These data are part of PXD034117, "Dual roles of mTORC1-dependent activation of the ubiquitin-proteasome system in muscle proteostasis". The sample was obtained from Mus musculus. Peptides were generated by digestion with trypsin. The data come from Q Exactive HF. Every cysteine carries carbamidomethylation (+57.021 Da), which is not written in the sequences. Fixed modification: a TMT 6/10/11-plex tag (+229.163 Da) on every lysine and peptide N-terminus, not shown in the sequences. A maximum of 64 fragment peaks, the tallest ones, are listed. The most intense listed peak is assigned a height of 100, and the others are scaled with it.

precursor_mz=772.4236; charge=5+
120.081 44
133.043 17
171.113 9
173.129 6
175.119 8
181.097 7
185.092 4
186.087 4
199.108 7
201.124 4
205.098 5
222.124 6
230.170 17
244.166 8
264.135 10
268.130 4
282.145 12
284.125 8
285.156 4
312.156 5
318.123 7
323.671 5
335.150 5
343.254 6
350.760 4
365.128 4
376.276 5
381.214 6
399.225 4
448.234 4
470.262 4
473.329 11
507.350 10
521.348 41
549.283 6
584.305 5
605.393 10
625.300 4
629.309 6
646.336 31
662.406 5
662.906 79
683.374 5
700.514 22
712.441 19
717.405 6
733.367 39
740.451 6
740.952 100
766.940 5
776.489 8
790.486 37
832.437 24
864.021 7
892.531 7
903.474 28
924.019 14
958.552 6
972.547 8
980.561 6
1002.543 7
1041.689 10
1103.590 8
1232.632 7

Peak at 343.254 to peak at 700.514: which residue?
Observed 357.260, residue mass 357.258, matched to lysine (K) with a TMT 6/10/11-plex tag.

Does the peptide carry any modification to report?
No, there is none to report.

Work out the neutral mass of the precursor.
Neutral mass: 3857.082 Da; formula: (m/z − 1.00728) × 5.

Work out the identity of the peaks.
740.952 b10(2+); 662.906 b8(2+); 120.081 immonium F; 521.348 b5(2+); 733.367 y6; 790.486 b11(2+); 646.336 y5; 903.474 y8; 832.437 y7; 700.514 b2; 712.441 b9(2+); 133.043 immonium C(cam); 230.170 whole tag; 605.393 b7(2+); 1041.689 b5; 171.113 int(VA); 972.547 b14(2+); 284.125 int(PAD); 1103.590 y10; 175.119 y1; 181.097 int(PT-H2O); 892.531 b13(2+); 1232.632 y11; 864.021 b12(2+); 1002.543 y9; 199.108 int(PT); 318.123 y2-NH3; 549.283 y4; 173.129 int(TV-CO); 629.309 y5-NH3; 343.254 b1; 584.305 int(PTTVAN); 205.098 int(FG); 323.671 y5(2+); 335.150 y2; 201.124 int(TV); 448.234 y3; 350.760 b2(2+); 625.300 int(PPFPAD); 285.156 int(VAN); 365.128 int(FGC); 185.092 int(SP); 186.087 int(AN); 399.225 int(PTTV); 470.262 int(PTTVA)

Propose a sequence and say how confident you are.
LKPPFPADVGVFGCPTTVANVETVAVSPTICR, firm

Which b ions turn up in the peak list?
b1, b2, b5, b7, b8, b9, b10, b11, b12, b13 and b14.

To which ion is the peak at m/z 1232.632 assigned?
The m/z 1232.632 peak is y11, meaning the last 11 residues (ETVAVSPTICR), charge 1+.

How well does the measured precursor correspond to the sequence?
Calculated m/z 772.4198 implies an error of +4.9 ppm.

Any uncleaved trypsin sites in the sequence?
No site was missed.